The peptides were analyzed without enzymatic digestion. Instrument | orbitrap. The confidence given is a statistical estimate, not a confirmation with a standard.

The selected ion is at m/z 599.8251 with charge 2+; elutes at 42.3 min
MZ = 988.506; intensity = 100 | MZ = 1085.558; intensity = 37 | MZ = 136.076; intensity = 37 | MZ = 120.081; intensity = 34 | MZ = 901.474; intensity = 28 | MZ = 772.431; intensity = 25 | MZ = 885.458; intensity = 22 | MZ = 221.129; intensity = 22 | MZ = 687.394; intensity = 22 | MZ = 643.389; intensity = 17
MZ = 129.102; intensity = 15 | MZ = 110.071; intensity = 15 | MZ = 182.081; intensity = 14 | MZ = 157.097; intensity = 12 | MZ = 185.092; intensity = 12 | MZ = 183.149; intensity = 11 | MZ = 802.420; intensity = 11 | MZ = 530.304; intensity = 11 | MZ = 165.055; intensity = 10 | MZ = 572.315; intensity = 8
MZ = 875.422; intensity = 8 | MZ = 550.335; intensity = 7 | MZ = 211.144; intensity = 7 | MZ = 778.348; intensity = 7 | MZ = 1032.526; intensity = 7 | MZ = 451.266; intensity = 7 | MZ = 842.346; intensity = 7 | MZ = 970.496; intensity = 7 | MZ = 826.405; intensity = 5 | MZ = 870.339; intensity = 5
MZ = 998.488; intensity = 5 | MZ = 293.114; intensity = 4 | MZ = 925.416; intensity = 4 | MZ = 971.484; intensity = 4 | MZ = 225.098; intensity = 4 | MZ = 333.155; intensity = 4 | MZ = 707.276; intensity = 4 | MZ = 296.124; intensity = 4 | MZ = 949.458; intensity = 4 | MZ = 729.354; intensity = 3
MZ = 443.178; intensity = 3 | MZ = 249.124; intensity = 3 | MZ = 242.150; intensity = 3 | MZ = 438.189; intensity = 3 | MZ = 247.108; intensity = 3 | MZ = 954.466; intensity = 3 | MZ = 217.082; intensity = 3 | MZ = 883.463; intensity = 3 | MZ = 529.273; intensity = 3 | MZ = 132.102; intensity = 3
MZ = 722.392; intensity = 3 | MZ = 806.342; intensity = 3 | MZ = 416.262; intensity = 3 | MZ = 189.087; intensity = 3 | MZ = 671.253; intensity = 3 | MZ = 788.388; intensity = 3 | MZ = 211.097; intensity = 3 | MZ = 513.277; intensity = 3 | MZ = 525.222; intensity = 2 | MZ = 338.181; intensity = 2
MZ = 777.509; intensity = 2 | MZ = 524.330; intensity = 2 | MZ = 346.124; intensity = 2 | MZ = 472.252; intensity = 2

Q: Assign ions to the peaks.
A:
132.102,y1+
416.262,y3+
530.304,y4+
643.389,y5+
772.431,y6+
901.474,y7+
988.506,y8+
1085.558,y9+
211.144,b2+
242.150,y2-H2O+
513.277,y4-NH3+
883.463,y7-H2O+
970.496,y8-H2O+
971.484,y8-NH3+
183.149,a2+
157.097,internal PS-CO
185.092,internal PS
189.087,internal SE-CO
217.082,internal SE
346.124,internal SEE
443.178,internal PSEE

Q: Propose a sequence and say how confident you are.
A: LPSEELNRQL [very strong]
Probable co-eluting peptide: TFM(+15.99)DHVLRY/2 at m/z 599.29, with y1+ 182.081, b2+ 249.124, y2+ 338.181, y3+ 451.266, y4+ 550.335, y5+ 687.394, y6+ 802.420, y7+ 949.458